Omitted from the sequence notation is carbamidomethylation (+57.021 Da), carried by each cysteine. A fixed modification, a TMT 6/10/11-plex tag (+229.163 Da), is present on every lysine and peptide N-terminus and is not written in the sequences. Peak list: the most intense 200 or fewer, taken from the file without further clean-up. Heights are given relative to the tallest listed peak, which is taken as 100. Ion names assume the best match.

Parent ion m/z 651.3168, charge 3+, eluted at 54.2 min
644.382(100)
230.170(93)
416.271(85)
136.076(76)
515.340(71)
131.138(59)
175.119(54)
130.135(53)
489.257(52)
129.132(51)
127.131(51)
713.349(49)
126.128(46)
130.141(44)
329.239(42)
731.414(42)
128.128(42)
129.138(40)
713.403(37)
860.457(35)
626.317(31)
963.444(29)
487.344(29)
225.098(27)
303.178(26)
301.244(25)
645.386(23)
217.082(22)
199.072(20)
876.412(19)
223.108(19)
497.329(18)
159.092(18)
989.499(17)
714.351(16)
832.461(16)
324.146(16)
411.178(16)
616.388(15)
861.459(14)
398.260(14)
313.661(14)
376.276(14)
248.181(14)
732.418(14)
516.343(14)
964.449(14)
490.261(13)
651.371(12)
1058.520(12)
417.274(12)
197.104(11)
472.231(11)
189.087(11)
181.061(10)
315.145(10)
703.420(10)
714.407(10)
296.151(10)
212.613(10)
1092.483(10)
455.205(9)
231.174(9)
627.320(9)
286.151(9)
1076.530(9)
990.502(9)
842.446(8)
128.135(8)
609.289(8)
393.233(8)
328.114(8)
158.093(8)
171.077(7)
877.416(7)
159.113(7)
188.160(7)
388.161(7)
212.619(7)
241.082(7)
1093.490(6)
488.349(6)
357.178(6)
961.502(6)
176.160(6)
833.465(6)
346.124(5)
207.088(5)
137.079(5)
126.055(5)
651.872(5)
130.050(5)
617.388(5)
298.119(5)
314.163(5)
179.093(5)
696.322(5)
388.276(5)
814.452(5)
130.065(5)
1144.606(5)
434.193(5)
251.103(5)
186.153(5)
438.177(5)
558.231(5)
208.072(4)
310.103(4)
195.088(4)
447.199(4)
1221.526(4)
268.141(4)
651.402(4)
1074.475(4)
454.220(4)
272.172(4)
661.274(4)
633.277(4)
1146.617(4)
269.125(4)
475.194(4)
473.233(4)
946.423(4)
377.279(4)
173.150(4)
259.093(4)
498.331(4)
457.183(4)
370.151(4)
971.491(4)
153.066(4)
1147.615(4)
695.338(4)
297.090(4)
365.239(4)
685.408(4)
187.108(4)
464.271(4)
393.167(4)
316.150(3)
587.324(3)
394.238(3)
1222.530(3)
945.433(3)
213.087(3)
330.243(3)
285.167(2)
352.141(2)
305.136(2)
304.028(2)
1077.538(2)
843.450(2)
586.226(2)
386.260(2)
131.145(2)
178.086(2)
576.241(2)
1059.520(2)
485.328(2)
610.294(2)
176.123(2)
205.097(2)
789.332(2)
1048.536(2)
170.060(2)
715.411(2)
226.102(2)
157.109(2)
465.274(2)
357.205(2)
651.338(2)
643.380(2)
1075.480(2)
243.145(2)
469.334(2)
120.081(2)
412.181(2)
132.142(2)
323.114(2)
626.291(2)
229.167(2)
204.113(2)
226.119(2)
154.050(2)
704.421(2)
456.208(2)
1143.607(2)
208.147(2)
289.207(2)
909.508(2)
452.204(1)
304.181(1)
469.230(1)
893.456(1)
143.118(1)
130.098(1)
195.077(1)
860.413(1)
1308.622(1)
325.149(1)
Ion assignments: b4 644.382, intact tag 230.170, b2 416.271, imm Y 136.076, b3 515.340, reporter ion 131.138, y1 175.119, reporter ion 130.135, y3 489.257, reporter ion 129.132, reporter ion 127.131, y5 713.349, reporter ion 126.128, reporter ion 130.141, b1 329.239, b5 731.414, reporter ion 128.128, reporter ion 129.138, b5-H2O 713.403, b6 860.457, y4 626.317, y7 963.444, a3 487.344, internal-SH 225.098, y2 303.178, a1 301.244, b4 M+1 645.386, internal-ES 217.082, internal-ES-H2O 199.072, y6 876.412, internal-SY-CO 223.108, b3-H2O 497.329, imm W 159.092, b7 989.499, y5 M+1 714.351, a6 832.461, internal-HW 324.146, internal-SHW 411.178, a4 616.388, b6 M+1 861.459, b2-H2O 398.260, y4 2+ 313.661, b5 M+1 732.418, b3 M+1 516.343, y7 M+1 964.449, y3 M+1 490.261, b8-H2O 1058.520, b2 M+1 417.274, internal-SH-CO 197.104, y3-NH3 472.231, internal-ES-CO 189.087, internal-WQ 315.145, a5 703.420, b5-H2O M+1 714.407, internal-HW-CO 296.151, y8 1092.483, intact tag M+1 231.174, y4 M+1 627.320, y2-NH3 286.151, b8 1076.530, b7 M+1 990.502, b6-H2O 842.446, reporter ion 128.135, y4-NH3 609.289, internal-ESE-H2O 328.114, y1-NH3 158.093, y6 M+1 877.416, internal-SV-CO 159.113, internal-YSH 388.161, internal-EE-H2O 241.082, y8 M+1 1093.490, a3 M+1 488.349, y5 2+ 357.178, a7 961.502, a6 M+1 833.465, internal-ESE 346.124, internal-SH-H2O 207.088, imm Y M+1 137.079, a4 M+1 617.388, y4 2+ M+1 314.163, y5-NH3 696.322, a2 388.276, internal-SY 251.103, y9 1221.526, y8-H2O 1074.475, internal-SYSH 475.194, y3-NH3 M+1 473.233, y7-NH3 946.423, internal-EE 259.093, b3-H2O M+1 498.331, internal-YSH-H2O 370.151, b7-H2O 971.491, y5-H2O 695.338, internal-SV 187.108, internal-SHW-H2O 393.167, internal-SVE 316.150, y9 M+1 1222.530, y7-H2O 945.433, b1 M+1 330.243, y2-H2O 285.167, b8 M+1 1077.538, b6-H2O M+1 843.450, reporter ion 131.145, b8-H2O M+1 1059.520, y4-NH3 M+1 610.294, y1 M+1 176.123, a8 1048.536, b5-H2O M+2 715.411, internal-SH M+1 226.102, y1-H2O 157.109, y8-H2O M+1 1075.480, internal-SHW M+1 412.181, reporter ion M+1 132.142, a5 M+1 704.421, internal-HWQ 452.204, y2 M+1 304.181, b10-H2O 1308.622, internal-HW M+1 325.149
Potential peptides:
#1 VSVESEESYSHWQR (prob. 0.99)
PTMs: only the fixed ones | Elemental formula: C82[13C]4H127N22[15N]O29 | Precursor mass error: +0.6 ppm | Cleavages seen: 13 of 13 | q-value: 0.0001 | Source protein: Sulfite oxidase, mitochondrial (Suox, Q8R086) | Protein positions: 385-398 | Observed mass: 1950.929 Da

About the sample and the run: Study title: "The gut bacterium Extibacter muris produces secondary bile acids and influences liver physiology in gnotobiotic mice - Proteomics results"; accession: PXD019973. The sample originates from Mus musculus. Conditions of this sample: material: liver. The protein sample was treated with trypsin for digestion. Measurements were performed with Q Exactive HF as the instrument.